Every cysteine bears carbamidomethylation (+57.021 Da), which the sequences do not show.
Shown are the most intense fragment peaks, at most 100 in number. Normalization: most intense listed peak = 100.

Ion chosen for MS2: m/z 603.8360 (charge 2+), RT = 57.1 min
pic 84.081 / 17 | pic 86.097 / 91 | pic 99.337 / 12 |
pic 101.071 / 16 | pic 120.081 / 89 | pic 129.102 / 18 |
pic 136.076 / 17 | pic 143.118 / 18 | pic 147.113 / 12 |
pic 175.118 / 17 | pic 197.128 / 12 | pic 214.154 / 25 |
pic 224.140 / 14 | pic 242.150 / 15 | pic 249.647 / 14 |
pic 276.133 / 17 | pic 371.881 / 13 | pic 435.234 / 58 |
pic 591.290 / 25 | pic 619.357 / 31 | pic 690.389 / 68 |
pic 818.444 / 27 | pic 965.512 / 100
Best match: QLFQAAIPYR
Confidence in the match: 99%
Competing matches: none in contention
Modifications: none
Calculated mass: 1205.6557 Da
Precursor mass error: +1.5 ppm
Backbone bonds with an ion: 6 of 9
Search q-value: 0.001
Source protein: Transmembrane protein (GSPATT00037539001, A0CE86)
Organism: Paramecium tetraurelia
Fragment ions:
mz,ion
175.12,y1
435.23,y3
619.36,y5
690.39,y6
818.44,y7
965.51,y8
242.15,b2
224.14,b2-H2O
101.07,a1
214.15,a2
276.13,FQ internal
86.10,immonium L/I
120.08,immonium F
136.08,immonium Y

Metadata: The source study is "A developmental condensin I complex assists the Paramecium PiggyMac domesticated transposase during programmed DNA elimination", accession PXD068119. The sample was obtained from Paramecium tetraurelia. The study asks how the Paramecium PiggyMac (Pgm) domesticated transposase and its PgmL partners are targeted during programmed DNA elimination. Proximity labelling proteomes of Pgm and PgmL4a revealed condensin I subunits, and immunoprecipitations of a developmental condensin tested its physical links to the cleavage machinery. Digestion was done with trypsin. Run on timsTOF Pro 2.